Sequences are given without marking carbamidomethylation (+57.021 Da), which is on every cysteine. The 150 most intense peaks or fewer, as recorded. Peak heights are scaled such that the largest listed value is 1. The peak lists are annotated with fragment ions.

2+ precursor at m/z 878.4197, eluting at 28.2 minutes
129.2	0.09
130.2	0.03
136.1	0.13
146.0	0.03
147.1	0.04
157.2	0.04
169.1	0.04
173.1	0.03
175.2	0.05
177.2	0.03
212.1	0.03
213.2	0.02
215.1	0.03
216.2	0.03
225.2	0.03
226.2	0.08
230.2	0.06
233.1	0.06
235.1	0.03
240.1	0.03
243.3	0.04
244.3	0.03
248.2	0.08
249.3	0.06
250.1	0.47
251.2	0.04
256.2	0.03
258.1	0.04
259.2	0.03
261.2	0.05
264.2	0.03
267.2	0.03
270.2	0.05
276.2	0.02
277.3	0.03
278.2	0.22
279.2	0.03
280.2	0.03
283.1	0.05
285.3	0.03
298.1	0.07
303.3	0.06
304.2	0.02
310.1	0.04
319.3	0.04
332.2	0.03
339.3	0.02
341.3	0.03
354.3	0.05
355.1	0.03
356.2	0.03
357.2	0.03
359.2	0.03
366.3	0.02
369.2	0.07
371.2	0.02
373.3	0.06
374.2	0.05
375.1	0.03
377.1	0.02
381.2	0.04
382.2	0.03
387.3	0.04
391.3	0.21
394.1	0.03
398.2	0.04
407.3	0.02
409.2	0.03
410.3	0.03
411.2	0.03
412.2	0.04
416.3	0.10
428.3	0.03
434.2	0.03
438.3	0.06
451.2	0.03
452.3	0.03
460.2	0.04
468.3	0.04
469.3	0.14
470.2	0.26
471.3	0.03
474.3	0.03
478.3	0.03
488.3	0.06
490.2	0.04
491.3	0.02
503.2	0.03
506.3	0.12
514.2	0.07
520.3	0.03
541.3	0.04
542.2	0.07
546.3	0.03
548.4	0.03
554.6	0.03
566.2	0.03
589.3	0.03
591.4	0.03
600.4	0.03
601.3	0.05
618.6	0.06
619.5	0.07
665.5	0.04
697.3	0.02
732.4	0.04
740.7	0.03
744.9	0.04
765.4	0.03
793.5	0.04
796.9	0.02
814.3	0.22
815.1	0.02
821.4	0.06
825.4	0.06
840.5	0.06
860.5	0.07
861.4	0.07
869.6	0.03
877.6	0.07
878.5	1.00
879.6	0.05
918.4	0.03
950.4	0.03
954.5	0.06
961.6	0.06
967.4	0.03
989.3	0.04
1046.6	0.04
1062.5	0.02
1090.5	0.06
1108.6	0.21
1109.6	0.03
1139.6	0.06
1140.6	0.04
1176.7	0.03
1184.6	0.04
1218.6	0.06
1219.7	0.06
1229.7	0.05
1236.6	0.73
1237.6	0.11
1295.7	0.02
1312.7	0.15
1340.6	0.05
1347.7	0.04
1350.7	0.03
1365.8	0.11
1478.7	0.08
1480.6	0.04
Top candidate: unknown

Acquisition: The sample is from Homo sapiens. Sample conditions: run type: fraction series; strain: HCCLM3; material: cultured cells; health: hepatocellular carcinoma; medium: DMEM with 10% fetal bovine serum; extract: whole-cell lysate tryptic peptides, high-pH reversed-phase fractionated; fraction: 3. The digestion used trypsin. Spectra were recorded on Q Exactive HF using HCD fragmentation. Fragment m/z values are accurate only to about 0.5.